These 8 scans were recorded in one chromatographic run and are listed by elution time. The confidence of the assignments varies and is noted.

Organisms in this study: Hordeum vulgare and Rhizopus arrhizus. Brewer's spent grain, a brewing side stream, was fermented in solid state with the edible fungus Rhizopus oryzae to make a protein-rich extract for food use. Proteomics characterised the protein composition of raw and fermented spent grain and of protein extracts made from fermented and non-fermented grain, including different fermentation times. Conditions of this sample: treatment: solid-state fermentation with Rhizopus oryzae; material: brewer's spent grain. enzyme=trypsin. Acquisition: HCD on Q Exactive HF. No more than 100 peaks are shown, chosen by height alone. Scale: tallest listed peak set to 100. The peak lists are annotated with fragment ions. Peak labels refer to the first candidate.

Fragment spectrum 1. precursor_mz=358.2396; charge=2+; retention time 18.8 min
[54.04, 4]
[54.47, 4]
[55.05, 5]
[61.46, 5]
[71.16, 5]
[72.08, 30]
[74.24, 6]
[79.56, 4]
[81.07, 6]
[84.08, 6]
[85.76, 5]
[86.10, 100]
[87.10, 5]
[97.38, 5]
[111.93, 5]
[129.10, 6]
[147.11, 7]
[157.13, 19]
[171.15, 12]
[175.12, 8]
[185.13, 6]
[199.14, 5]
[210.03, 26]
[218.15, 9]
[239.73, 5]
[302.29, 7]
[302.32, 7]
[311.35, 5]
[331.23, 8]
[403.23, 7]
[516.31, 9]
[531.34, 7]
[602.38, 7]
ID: no peptide assigned
Measured neutral mass: 714.465 Da

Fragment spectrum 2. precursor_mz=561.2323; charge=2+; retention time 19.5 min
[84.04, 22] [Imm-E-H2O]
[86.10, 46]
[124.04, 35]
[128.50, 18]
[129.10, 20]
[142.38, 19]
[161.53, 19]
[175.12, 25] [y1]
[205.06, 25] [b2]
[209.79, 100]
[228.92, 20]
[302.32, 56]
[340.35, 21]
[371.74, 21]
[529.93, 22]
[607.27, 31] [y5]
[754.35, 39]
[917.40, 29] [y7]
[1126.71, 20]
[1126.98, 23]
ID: GM[+15.9949]YFSTEDR 90%
Share of listed intensity explained: 22%; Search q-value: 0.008; Measured neutral mass: 1120.450 Da

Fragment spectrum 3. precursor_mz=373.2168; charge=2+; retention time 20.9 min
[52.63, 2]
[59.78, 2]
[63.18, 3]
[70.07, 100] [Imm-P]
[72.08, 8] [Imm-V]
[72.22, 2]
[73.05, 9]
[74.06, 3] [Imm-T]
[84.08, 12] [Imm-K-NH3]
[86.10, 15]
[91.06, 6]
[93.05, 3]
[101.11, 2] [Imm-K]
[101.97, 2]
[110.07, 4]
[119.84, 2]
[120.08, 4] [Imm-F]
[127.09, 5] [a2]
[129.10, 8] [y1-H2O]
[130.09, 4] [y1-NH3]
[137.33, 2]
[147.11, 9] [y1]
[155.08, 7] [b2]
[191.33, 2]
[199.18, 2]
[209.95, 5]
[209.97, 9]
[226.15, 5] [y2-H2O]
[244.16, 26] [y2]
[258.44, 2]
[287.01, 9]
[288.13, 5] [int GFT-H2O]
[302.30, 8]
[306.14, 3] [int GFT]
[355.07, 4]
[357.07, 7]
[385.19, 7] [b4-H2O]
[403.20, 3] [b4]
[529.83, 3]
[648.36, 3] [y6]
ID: PGFTVPK 85% or other 15%
Share of listed intensity explained: 68%; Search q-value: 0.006; From protein: Thioredoxin (G6F51_000314, A0A9P7CH95); Measured neutral mass: 744.419 Da

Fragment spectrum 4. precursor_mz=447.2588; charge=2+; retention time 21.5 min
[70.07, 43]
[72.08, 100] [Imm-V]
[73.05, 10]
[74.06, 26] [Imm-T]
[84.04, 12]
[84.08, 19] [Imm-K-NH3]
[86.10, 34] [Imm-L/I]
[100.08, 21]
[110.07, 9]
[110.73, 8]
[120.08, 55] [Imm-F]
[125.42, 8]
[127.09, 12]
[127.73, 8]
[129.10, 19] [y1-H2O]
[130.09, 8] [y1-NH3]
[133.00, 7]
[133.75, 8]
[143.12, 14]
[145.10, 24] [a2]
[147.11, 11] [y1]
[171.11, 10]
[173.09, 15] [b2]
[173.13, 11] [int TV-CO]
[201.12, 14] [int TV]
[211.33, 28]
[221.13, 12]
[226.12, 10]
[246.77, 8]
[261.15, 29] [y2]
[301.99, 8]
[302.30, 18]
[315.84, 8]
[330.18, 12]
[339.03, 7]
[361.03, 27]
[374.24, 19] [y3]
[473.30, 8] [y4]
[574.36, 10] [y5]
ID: ATFTVINK 90%
Share of listed intensity explained: 57%; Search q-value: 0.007; Measured neutral mass: 892.503 Da

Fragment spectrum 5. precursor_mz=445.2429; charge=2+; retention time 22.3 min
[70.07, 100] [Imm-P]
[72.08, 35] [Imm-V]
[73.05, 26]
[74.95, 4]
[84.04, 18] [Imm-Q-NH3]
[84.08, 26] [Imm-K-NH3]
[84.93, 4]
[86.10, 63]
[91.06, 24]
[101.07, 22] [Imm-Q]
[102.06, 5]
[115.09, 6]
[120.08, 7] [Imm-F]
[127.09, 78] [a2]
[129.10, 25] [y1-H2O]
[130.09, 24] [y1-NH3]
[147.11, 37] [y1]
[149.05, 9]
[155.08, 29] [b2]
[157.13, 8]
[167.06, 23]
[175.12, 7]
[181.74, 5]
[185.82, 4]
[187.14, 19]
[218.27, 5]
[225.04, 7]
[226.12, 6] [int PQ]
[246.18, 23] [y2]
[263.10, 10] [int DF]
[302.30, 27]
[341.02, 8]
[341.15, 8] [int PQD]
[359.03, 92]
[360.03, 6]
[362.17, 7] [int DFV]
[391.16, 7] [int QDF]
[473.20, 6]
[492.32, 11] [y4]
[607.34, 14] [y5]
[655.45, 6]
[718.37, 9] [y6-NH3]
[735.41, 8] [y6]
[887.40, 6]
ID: GPQDFVVK 90%
Share of listed intensity explained: 58%; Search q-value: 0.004; Measured neutral mass: 888.471 Da

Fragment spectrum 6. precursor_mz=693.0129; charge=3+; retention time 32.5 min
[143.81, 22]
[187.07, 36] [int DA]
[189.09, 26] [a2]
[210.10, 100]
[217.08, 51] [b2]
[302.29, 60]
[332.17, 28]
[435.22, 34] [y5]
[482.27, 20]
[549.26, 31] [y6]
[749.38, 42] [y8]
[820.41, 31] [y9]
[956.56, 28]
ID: SELTGHFVSIDAASLNGSGSK 90%
Share of listed intensity explained: 49%; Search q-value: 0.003; Measured neutral mass: 2076.017 Da

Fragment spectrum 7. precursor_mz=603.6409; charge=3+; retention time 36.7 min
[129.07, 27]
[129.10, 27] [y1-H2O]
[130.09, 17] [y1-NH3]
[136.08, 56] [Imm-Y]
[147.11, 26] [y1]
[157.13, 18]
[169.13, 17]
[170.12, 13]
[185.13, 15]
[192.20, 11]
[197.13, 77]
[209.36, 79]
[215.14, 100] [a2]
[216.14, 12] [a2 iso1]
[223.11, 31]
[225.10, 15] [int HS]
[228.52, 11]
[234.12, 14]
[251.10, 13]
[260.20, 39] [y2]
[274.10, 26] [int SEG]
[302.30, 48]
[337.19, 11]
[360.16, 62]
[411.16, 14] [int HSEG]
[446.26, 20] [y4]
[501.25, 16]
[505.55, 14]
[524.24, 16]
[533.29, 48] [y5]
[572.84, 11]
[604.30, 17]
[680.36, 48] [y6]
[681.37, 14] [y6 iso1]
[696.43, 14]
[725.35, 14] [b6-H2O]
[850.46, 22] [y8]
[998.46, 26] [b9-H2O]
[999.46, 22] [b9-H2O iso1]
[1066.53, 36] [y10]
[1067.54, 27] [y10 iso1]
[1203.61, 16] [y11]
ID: EISYIHSEGIFSGELK 99%
Share of listed intensity explained: 54%; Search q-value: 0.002; Measured neutral mass: 1807.901 Da

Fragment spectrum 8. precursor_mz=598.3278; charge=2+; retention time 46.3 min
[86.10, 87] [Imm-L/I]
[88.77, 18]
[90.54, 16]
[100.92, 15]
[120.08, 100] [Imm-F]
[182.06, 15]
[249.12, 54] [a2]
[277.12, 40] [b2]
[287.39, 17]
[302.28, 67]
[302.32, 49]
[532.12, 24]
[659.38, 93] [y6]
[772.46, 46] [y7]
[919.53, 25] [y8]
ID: EFFLGLNSIR 85% or other 15%
Share of listed intensity explained: 67%; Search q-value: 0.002; Measured neutral mass: 1194.641 Da